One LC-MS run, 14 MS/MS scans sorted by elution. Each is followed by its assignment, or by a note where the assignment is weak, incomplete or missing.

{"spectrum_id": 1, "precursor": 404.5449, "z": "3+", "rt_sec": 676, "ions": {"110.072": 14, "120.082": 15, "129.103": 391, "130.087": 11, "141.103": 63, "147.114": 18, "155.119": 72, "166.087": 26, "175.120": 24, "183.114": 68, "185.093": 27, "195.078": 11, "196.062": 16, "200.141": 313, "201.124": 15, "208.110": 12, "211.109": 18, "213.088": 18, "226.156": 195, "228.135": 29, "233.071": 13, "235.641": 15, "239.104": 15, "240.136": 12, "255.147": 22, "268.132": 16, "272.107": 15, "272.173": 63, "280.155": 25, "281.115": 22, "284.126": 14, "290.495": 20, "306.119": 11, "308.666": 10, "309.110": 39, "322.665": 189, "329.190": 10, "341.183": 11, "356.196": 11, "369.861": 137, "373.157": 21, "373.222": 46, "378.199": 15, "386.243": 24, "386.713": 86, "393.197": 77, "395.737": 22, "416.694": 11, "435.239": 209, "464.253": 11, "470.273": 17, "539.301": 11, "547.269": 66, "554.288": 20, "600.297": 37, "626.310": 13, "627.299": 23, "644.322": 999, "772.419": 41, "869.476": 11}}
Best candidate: none found

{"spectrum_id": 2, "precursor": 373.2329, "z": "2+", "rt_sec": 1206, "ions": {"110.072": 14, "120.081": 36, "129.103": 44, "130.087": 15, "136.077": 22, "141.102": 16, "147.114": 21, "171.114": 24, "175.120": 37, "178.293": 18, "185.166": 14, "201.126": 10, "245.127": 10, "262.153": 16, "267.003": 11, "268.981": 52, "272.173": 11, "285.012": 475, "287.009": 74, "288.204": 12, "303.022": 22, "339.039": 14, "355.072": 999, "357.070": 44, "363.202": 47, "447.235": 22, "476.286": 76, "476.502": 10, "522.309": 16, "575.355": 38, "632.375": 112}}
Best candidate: LGVLTSR
Certainty: 0.95
Interpreted peaks: {"171.114": "b(2)", "175.120": "y(1)", "245.127": "y(2)-NH3", "262.153": "y(2)", "363.202": "y(3)", "476.286": "y(4)", "575.355": "y(5)", "632.375": "y(6)"}

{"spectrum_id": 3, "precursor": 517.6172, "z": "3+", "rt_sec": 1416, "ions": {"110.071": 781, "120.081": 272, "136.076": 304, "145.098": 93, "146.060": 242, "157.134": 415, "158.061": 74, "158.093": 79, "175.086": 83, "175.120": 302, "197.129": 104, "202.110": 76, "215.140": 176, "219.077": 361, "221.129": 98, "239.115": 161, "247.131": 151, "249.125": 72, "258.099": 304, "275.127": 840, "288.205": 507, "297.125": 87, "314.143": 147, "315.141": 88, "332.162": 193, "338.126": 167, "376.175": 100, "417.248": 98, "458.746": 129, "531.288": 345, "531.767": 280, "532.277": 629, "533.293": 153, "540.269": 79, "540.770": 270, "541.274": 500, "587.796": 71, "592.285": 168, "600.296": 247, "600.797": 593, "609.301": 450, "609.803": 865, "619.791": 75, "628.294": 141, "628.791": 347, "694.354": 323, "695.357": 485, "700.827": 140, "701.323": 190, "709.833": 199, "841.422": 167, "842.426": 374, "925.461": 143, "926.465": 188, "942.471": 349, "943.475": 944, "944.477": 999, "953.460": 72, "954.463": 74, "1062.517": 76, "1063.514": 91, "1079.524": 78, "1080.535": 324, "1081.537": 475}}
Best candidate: unassigned

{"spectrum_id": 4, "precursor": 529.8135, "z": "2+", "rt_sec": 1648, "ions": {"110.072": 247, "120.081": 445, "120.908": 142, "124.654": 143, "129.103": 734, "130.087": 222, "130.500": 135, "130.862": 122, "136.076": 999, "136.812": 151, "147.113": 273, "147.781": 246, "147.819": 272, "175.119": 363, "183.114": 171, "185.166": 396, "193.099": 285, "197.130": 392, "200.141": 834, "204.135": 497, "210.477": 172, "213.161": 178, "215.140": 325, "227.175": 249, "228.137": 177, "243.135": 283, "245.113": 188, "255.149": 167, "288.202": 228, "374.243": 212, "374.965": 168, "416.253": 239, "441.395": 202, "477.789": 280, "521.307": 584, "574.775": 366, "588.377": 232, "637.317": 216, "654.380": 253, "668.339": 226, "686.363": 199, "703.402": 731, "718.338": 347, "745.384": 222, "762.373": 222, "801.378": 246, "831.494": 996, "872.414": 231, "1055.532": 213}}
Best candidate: NLKDTLGIGK
Certainty: 0.60
Also possible: NLKDTLGLGK (0.30)
Interpreted peaks (best match): {"129.103": "y(1)-H2O", "130.087": "y(1)-NH3", "147.113": "y(1)", "200.141": "a(2)", "204.135": "y(2)", "228.137": "b(2)", "374.243": "y(4)", "416.253": "y(8)(2+)", "521.307": "parent-NH3(2+)", "588.377": "y(6)", "703.402": "y(7)", "831.494": "y(8)"}

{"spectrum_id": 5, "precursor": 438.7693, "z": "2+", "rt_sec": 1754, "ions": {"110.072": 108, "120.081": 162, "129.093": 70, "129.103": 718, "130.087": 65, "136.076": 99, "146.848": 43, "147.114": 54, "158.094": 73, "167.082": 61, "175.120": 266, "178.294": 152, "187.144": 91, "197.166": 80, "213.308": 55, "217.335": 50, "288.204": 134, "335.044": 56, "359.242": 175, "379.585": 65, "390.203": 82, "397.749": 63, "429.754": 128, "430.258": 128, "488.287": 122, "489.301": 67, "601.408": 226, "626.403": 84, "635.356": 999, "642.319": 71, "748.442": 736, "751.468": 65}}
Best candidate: KLFELAR
Certainty: 0.95
Interpreted peaks: {"120.081": "Imm-F", "158.094": "y(1)-NH3", "175.120": "y(1)", "359.242": "y(3)", "390.203": "LFE internal", "430.258": "parent-NH3(2+)", "488.287": "y(4)", "635.356": "y(5)", "748.442": "y(6)"}

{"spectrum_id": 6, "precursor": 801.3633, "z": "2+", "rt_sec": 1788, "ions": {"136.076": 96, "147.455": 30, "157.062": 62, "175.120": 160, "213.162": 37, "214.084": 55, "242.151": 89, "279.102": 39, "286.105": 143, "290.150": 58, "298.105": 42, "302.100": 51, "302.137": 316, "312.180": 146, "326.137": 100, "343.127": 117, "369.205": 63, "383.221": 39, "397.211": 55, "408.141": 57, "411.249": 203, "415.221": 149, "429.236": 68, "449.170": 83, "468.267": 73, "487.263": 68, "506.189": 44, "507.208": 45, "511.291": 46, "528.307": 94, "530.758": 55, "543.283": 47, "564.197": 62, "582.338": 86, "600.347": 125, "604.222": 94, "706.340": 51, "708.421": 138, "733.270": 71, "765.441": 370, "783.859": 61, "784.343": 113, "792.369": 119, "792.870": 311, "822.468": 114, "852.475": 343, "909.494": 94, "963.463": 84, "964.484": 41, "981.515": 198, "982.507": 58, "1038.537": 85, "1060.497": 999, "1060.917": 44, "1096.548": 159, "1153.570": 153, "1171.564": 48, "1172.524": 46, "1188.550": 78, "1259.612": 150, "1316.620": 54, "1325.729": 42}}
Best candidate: no reliable match

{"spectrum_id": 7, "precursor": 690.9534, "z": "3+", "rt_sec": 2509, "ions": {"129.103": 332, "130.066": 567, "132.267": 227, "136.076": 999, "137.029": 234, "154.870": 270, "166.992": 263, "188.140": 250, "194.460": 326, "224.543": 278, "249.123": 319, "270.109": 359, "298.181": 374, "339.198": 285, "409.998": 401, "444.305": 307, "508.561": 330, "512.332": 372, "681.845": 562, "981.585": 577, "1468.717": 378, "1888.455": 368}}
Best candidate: no reliable match

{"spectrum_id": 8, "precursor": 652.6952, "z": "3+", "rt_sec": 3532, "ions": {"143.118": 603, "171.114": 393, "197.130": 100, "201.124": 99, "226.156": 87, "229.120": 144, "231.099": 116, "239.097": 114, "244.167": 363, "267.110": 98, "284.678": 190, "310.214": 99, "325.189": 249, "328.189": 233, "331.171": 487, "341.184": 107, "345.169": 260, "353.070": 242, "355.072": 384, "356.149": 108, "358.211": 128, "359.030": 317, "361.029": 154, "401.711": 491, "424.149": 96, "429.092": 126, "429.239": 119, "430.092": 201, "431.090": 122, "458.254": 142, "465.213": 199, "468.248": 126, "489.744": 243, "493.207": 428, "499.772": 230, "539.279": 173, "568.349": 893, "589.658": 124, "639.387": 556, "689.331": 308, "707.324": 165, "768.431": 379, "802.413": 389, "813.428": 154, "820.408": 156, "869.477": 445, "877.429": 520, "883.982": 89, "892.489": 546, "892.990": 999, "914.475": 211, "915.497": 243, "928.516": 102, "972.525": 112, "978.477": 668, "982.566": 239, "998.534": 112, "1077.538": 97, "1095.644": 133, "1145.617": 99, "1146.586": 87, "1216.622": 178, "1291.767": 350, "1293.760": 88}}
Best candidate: unidentified
A peptide near this m/z would explain some peaks: VAPEEHPVLLTEAPLNPK/3 at m/z 652.03, with b(2) 171.114, y(2) 244.167, y(3) 358.211, y(5) 568.349, y(6) 639.387, y(8) 869.477, y(10) 1095.644, y(12) 1291.767

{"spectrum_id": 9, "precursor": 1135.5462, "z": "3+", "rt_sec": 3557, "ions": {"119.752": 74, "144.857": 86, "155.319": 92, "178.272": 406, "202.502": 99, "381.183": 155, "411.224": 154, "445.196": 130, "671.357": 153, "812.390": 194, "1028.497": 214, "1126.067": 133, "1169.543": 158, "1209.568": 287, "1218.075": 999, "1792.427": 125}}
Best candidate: no confident match

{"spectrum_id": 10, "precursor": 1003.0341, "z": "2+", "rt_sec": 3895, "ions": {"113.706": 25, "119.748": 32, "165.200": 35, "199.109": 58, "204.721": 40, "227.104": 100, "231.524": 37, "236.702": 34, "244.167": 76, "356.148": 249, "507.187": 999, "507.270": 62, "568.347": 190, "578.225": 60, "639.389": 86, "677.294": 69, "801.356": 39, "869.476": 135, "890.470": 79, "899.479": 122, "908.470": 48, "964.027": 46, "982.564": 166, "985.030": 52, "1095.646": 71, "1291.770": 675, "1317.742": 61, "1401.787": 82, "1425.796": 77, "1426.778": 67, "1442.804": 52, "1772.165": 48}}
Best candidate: no reliable match

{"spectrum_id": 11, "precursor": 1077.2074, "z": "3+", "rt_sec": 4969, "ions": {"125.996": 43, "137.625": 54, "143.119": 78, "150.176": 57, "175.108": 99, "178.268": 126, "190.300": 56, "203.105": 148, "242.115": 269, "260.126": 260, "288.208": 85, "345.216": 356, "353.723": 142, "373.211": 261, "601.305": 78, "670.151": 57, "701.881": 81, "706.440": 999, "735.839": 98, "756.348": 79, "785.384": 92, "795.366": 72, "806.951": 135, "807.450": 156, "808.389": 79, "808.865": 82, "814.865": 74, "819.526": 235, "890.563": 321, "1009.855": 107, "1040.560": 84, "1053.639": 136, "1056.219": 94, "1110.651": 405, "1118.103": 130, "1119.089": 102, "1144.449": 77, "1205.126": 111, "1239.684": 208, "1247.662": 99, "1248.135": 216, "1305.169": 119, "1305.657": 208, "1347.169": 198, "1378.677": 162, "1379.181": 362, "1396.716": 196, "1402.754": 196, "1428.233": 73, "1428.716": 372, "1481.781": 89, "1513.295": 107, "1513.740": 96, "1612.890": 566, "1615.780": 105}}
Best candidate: no reliable match

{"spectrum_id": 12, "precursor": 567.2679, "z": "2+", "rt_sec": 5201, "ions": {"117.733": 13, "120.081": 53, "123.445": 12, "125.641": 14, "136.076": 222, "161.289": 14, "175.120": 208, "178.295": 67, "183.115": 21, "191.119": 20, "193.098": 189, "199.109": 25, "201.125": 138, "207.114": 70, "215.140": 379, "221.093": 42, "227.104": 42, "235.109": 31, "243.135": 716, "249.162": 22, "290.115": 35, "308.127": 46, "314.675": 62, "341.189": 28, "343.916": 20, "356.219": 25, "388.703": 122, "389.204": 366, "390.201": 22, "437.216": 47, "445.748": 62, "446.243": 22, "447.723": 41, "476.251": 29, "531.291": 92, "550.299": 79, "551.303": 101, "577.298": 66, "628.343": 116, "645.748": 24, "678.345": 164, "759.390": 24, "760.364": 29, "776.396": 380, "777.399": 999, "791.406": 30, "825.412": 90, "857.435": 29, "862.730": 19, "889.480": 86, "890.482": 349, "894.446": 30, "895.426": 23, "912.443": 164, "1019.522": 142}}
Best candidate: not identified
A peptide near this m/z would explain some peaks: IELPELFDR/2 at m/z 566.31, with y(1) 175.120, b(2) 243.135, b(3) 356.219, y(3) 437.216, y(4) 550.299, y(6) 776.396, y(7) 889.480

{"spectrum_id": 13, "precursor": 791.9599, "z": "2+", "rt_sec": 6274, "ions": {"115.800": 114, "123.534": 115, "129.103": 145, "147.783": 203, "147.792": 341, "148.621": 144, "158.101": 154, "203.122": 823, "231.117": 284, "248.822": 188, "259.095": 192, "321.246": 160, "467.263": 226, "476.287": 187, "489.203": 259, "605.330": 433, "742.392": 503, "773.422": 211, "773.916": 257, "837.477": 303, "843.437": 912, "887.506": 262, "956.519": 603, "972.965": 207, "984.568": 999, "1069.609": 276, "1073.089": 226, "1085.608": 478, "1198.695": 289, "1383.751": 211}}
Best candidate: none found

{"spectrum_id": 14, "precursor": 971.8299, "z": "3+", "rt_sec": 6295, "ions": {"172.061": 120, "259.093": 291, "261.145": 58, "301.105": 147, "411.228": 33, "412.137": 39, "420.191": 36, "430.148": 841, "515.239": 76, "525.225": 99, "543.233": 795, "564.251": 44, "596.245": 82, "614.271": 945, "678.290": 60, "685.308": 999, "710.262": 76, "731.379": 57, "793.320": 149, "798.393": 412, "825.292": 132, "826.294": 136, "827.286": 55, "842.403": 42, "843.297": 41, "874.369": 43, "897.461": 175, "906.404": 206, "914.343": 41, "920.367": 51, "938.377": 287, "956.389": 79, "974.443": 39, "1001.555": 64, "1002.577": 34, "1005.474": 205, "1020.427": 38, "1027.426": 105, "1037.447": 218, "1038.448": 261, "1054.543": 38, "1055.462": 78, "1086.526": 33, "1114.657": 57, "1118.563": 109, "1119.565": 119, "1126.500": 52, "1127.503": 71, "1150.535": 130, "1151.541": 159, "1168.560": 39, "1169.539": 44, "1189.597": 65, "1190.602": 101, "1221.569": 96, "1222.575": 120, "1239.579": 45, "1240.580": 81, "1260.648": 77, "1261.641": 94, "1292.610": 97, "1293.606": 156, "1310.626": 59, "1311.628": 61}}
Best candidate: no peptide assigned

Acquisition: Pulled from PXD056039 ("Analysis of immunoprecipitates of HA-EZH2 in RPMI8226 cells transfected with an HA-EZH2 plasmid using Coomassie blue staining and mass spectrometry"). Taxonomy: Homo sapiens. Conditions of this sample: strain: RPMI8226; material: myeloma cell line immunoprecipitate; genotype: transfected with HA-EZH2 plasmid; treatment: anti-HA immunoprecipitation (bait HA-EZH2); extract: anti-HA immunoprecipitate, SDS-PAGE gel band, trypsin digest. The protease here was trypsin. Instrument: LTQ Orbitrap (fragmentation by HCD).